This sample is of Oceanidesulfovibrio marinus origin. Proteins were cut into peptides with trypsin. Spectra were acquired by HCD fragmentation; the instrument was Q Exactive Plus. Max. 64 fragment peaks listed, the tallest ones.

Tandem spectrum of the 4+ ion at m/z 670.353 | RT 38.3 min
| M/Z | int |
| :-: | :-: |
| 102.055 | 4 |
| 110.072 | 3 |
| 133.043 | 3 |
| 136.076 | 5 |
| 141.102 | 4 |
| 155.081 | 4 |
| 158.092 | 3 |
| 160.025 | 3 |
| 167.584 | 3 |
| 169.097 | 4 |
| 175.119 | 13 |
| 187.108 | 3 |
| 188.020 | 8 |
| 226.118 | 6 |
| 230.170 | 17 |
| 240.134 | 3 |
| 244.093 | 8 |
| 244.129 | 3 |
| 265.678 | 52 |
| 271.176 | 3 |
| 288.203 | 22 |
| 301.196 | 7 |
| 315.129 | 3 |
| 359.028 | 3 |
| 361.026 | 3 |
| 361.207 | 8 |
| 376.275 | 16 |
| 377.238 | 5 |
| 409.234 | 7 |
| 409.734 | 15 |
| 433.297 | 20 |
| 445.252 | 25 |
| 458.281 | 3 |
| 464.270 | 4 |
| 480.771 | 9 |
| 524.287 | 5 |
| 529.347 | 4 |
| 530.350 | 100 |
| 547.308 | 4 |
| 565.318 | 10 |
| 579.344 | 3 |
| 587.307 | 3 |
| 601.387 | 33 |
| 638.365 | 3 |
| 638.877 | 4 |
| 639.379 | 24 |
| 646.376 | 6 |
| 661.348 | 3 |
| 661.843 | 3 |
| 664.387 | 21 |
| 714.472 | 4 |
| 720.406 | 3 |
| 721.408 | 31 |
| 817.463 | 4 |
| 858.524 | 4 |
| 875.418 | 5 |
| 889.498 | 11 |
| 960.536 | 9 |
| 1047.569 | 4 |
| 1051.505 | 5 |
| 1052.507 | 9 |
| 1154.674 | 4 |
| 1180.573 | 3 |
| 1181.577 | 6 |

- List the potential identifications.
  [TMT6plex]-AYTVGPAASC[Carbamidomethyl]GLENEAGSIAPGK[TMT6plex] (confident)

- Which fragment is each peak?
  102.055: immonium E
133.043: immonium C(cam)
136.076: immonium Y
141.102: PA-28 internal
155.081: GP internal
169.097: PA internal
226.118: GPA internal
230.170: cleaved tag
240.134: PAA internal
244.093: EN internal
265.678: y3^2+
301.196: y4^2+
315.129: NEA internal
376.275: y1
433.297: y2
464.270: b2
530.350: y3
547.308: b3-18
565.318: b3
601.387: y4
646.376: b4-18
664.387: b4
714.472: y5
721.408: b5
858.524: y7
889.498: b7
960.536: b8
1047.569: b9

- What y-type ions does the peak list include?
  y1, y2, y3, y4, y5 and y7.